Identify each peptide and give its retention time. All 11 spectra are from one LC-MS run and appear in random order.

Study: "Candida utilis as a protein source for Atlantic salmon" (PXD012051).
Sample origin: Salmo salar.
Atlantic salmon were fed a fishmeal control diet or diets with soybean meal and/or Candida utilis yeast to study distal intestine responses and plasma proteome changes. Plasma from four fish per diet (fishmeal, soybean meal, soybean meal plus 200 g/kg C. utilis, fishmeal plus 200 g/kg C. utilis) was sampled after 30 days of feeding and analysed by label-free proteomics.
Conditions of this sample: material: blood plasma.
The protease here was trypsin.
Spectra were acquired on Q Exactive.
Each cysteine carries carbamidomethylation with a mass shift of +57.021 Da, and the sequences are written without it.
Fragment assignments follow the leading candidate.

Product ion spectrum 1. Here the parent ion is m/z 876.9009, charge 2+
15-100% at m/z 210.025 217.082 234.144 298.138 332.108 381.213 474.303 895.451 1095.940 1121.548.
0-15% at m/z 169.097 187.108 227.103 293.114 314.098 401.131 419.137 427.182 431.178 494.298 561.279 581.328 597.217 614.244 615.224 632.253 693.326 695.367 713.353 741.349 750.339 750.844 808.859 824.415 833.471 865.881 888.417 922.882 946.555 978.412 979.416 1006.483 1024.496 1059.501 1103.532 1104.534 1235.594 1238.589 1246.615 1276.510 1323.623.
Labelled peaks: 234.144 -> y2 +SK, 381.213 -> y3 +F, 494.298 -> y4 +L, 581.328 -> y5 +S, 695.367 -> y6 +N, 824.415 -> y7 +E, 895.451 -> y8 +A, 1024.496 -> y9 +E, 1121.548 -> y10 +P, 561.279 -> y10^2, 1235.594 -> y11 +N, 187.108 -> b2 +VS, 431.178 -> b4 +ED, 632.253 -> b6 +SN, 1006.483 -> y9-H2O, 1103.532 -> y10-H2O, 1104.534 -> y10-NH3, 169.097 -> b2-H2O, 298.138 -> b3-H2O, 614.244 -> b6-H2O, 615.224 -> b6-NH3, 217.082 -> int SE, 227.103 -> int PE, 314.098 -> int SED-H2O, 332.108 -> int SED, 427.182 -> int PEAE
Best hit: VSEDSNPEAENSLFSK
Probability: 0.99
RT (min): 59.4

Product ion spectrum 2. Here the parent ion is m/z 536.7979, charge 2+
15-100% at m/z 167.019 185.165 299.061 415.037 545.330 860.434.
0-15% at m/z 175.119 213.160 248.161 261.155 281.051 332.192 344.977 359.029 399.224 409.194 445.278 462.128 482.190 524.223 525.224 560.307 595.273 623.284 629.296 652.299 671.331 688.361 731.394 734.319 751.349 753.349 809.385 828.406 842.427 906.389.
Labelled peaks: 248.161 -> y2 +TK, 545.330 -> y5 +PSI, 731.394 -> y7 +GE, 860.434 -> y8 +E, 213.160 -> b2 +VI, 399.224 -> b4 +EG, 842.427 -> y8-H2O, 185.165 -> a2
Best hit: VIEGEPSITK
Probability: 0.99
RT (min): 39.8

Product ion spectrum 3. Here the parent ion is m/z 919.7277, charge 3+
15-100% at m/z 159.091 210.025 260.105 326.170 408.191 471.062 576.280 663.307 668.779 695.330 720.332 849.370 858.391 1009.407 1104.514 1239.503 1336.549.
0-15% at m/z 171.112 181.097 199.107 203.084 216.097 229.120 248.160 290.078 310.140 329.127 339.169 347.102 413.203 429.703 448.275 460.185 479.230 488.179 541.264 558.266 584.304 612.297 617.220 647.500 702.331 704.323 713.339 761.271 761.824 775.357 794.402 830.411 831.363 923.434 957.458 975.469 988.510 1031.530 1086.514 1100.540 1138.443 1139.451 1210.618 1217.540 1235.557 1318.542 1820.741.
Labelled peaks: 248.160 -> y2 +TK, 408.191 -> y3 +C, 479.230 -> y4 +A, 576.280 -> y5 +P, 663.307 -> y6 +S, 720.332 -> y7 +G, 849.370 -> y8 +E, 1009.407 -> y9 +C, 1138.443 -> y10 +E, 1239.503 -> y11 +T, 1336.549 -> y12 +P, 668.779 -> y12^2, 761.824 -> y13^2 +W, 704.323 -> b6, 775.357 -> b7 +A, 975.469 -> b9 +TV, 1104.514 -> b10 +E, 1235.557 -> b11 +M, 702.331 -> y7-H2O, 831.363 -> y8-H2O, 1318.542 -> y12-H2O, 558.266 -> b5-H2O, 858.391 -> b8-H2O, 957.458 -> b9-H2O, 1086.514 -> b10-H2O, 1217.540 -> b11-H2O, 171.112 -> int PT-CO, 181.097 -> int PT-H2O, 199.107 -> int PT, 216.097 -> int SQ, 229.120 -> int LD, 290.078 -> int EC, 326.170 -> int PLD, 329.127 -> int PAC, 347.102 -> int CEG, 413.203 -> int PLDS, 488.179 -> int PTEC, 541.264 -> int PLDSQ, 612.297 -> int PLDSQA, 617.220 -> int PTECE, 159.091 -> imm(W), 1139.451 -> y10 13C
Best hit: YPLDSQATVEMWPTECEGSPACTK
Probability: 0.90
RT (min): 96.3

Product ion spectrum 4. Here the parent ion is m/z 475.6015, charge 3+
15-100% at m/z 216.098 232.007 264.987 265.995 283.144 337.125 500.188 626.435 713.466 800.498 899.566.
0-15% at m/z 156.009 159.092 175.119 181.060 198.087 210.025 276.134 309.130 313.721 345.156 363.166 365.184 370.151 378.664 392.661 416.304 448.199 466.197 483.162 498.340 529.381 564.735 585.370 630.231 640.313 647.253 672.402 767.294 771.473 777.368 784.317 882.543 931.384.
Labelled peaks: 529.381 -> y4, 626.435 -> y5 +P, 313.721 -> y5^2, 713.466 -> y6 +S, 800.498 -> y7 +S, 899.566 -> y8 +V, 882.543 -> y8-NH3, 283.144 -> a2
Best hit: FYSQVSSPLLRK
Probability: 0.99
RT (min): 56.2

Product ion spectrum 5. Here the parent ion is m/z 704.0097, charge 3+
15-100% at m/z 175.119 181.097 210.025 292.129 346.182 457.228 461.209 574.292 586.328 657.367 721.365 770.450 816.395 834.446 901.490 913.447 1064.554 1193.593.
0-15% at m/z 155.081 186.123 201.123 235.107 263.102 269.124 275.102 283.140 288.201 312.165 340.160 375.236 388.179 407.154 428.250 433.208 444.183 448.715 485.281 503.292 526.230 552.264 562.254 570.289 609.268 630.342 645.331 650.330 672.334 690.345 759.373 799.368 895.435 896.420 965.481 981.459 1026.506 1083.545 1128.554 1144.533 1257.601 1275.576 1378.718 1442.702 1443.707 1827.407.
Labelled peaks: 175.119 -> y1 +R, 346.182 -> y3 +GN, 461.209 -> y4 +D, 574.292 -> y5 +I, 645.331 -> y6 +A, 759.373 -> y7 +N, 816.395 -> y8 +G, 913.447 -> y9 +P, 457.228 -> y9^2, 1083.545 -> y11 +GI, 388.179 -> b4, 444.183 -> y4-NH3, 799.368 -> y8-NH3, 895.435 -> y9-H2O, 896.420 -> y9-NH3, 448.715 -> y9-NH3^2, 155.081 -> b2-H2O, 283.140 -> b3-H2O, 570.289 -> b6-H2O, 201.123 -> int SL, 269.124 -> int PGN, 340.160 -> int PGNA
Best hit: ATQSSLYEFGIPGNAIDGNR
Probability: 0.99
RT (min): 96.0

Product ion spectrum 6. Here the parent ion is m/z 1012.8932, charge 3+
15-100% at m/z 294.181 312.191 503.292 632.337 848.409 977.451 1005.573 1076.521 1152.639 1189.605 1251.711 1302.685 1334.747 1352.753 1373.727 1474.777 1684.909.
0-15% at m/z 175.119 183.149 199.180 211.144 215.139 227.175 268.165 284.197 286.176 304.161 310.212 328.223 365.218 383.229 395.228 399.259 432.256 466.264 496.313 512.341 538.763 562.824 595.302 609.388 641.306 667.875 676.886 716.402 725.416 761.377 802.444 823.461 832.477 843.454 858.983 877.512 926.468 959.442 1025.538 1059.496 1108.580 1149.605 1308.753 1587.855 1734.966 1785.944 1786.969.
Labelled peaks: 175.119 -> y1 +R, 304.161 -> y2 +E, 432.256 -> y3 +K, 503.292 -> y4 +A, 632.337 -> y5 +E, 761.377 -> y6 +E, 848.409 -> y7 +S, 977.451 -> y8 +E, 1076.521 -> y9 +V, 538.763 -> y9^2, 1189.605 -> y10 +L, 595.302 -> y10^2, 1302.685 -> y11 +L, 1373.727 -> y12 +A, 1474.777 -> y13 +T, 1587.855 -> y14 +L, 1684.909 -> y15 +P, 1785.944 -> y16 +T, 227.175 -> b2 +IL, 328.223 -> b3 +T, 512.341 -> b5 +LA, 877.512 -> b8 +VEH, 1005.573 -> b9 +Q, 1152.639 -> b10 +F, 1251.711 -> b11 +V, 1352.753 -> b12 +T, 676.886 -> b12^2, 832.477 -> b15^2 +PLT, 1734.966 -> b16 +A, 959.442 -> y8-H2O, 1059.496 -> y9-NH3, 310.212 -> b3-H2O, 1334.747 -> b12-H2O, 667.875 -> b12-H2O^2, 716.402 -> b13-H2O^2, 823.461 -> b15-H2O^2, 858.983 -> b16-H2O^2, 199.180 -> a2, 183.149 -> int PL-CO, 211.144 -> int PL, 215.139 -> int LT, 268.165 -> int TLA-H2O, 284.197 -> int LAV, 286.176 -> int TLA, 294.181 -> int TPL-H2O, 312.191 -> int TPL, 383.229 -> int PLTA, 399.259 -> int LTLA, 496.313 -> int PLTAL
Best hit: ILTLAVEHQFVTPLTALLVESEEAKER
Probability: 0.99
RT (min): 123.5

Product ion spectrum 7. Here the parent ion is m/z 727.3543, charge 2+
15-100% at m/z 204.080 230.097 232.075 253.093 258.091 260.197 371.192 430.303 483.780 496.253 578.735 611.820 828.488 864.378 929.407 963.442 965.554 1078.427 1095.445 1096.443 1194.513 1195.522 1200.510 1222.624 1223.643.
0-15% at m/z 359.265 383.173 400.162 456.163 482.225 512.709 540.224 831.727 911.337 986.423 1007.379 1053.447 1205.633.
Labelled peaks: 260.197 -> y2 +LK, 359.265 -> y3 +V, 430.303 -> y4 +A, 828.488 -> y8, 965.554 -> y9 +H, 1222.624 -> y11 +PC, 611.820 -> y11^2, 232.075 -> b2 +CA, 456.163 -> b8^2, 512.709 -> b9^2 +L, 1095.445 -> b10 +A, 1194.513 -> b11 +V, 1007.379 -> b9-NH3, 1078.427 -> b10-NH3, 204.080 -> a2, 230.097 -> int PC-CO, 258.091 -> int PC, 1195.522 -> b11 13C
Best hit: CAPCHNNGLAVLK
Probability: 0.99
RT (min): 34.4

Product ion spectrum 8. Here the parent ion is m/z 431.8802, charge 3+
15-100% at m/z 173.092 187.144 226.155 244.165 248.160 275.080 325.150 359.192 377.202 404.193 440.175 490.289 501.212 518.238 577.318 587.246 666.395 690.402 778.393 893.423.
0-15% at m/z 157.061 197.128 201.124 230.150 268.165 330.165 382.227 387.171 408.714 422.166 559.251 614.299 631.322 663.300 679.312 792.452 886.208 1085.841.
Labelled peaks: 244.165 -> y2 +PK, 404.193 -> y3 +C, 518.238 -> y4 +N, 631.322 -> y5 +L, 778.393 -> y6 +F, 893.423 -> y7 +D, 663.300 -> b6, 226.155 -> y2-H2O, 387.171 -> y3-NH3, 501.212 -> y4-NH3, 614.299 -> y5-NH3
Best hit: NSAKDFLNCPK
Probability: 0.99
RT (min): 36.5

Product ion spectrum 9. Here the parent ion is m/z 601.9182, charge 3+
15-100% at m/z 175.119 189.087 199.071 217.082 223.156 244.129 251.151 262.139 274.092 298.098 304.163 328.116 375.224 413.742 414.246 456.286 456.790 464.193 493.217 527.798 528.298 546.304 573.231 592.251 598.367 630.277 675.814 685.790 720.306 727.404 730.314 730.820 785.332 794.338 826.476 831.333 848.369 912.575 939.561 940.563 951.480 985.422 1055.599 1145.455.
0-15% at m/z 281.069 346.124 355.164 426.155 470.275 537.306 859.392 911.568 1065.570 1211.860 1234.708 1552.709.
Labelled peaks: 175.119 -> y1 +R, 304.163 -> y2 +E, 464.193 -> y3 +C, 592.251 -> y4 +Q, 720.306 -> y5 +Q, 848.369 -> y6 +Q, 985.422 -> y7 +H, 493.217 -> y7^2, 1145.455 -> y8 +C, 573.231 -> y8^2, 794.338 -> y12^2, 217.082 -> b2 +DT, 346.124 -> b3 +E, 831.333 -> y6-NH3, 685.790 -> y10-NH3^2, 785.332 -> y12-H2O^2, 199.071 -> b2-H2O, 328.116 -> b3-H2O, 189.087 -> a2, 298.098 -> int CH, 426.155 -> int CHQ
Best hit: DTEAELCHQQQCER
Probability: 0.99
RT (min): 27.7

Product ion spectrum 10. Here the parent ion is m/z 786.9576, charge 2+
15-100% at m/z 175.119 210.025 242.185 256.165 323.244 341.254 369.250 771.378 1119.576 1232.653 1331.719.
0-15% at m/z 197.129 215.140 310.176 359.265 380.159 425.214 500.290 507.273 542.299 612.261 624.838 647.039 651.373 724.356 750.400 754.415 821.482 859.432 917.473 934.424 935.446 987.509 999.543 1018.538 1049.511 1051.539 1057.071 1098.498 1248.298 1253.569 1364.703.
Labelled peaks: 359.265 -> y3 +LVK, 754.415 -> y6 +YTM, 917.473 -> y7 +Y, 1018.538 -> y8 +T, 1119.576 -> y9 +T, 1232.653 -> y10 +L, 1331.719 -> y11 +V, 242.185 -> b2 +LK, 341.254 -> b3 +V, 542.299 -> b9^2, 323.244 -> b3-H2O
Best hit: LKVLTTYYTMLVK
Probability: 0.99
RT (min): 90.3

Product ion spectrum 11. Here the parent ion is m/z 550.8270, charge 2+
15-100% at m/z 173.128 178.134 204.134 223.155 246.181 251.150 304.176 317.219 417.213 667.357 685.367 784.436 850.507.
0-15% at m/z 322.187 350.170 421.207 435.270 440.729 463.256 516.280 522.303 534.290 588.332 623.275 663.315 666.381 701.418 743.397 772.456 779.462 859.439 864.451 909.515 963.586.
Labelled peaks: 204.134 -> y2 +GK, 317.219 -> y3 +I, 666.381 -> y6 +SYV, 779.462 -> y7 +L, 850.507 -> y8 +A, 963.586 -> y9 +I, 251.150 -> b2 +HI, 322.187 -> b3 +A, 435.270 -> b4 +L, 522.303 -> b5 +S, 685.367 -> b6 +Y, 784.436 -> b7 +V, 304.176 -> b3-H2O, 667.357 -> b6-H2O, 223.155 -> a2, 350.170 -> int SYV, 463.256 -> int LSYV
Best hit: HIALSYVIGK
Probability: 0.99
Another precursor seems to contribute: TVKDIADHAILNDVK, 3+, precursor 551.31. Ions: 246.181 -> y2, 588.332 -> y5, 701.418 -> y6, 743.397 -> b7, 772.456 -> y7, 909.515 -> y8
RT (min): 58.5